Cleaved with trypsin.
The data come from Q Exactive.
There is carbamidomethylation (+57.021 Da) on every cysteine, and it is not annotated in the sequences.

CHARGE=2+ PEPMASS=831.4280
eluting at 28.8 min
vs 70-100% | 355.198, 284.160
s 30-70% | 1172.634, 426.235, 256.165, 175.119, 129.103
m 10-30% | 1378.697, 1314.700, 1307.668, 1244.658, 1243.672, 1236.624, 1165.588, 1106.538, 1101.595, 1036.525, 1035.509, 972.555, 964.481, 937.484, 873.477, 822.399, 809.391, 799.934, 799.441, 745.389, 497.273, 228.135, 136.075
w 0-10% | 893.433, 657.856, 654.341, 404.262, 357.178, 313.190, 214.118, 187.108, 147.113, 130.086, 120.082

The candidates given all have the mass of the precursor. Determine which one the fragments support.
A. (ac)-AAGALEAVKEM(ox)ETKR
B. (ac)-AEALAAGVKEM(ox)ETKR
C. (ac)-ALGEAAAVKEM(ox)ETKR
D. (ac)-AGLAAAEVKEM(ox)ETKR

The answer is D, (ac)-AGLAAAEVKEM(ox)ETKR.

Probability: 0.99
Peak annotations:
175.119 y(1)
404.262 y(3)
809.391 y(6)
937.484 y(7)
1165.588 y(9)
1236.624 y(10)
1307.668 y(11)
654.341 y(11)++
1378.697 y(12)
284.160 b(3)
355.198 b(4)
426.235 b(5)
497.273 b(6)
745.389 y(6)-CH4SO
873.477 y(7)-CH4SO
1101.595 y(9)-CH4SO
1172.634 y(10)-CH4SO
1243.672 y(11)-CH4SO
1314.700 y(12)-CH4SO
256.165 a(3)
214.118 int(AAA)
313.190 int(GLAA)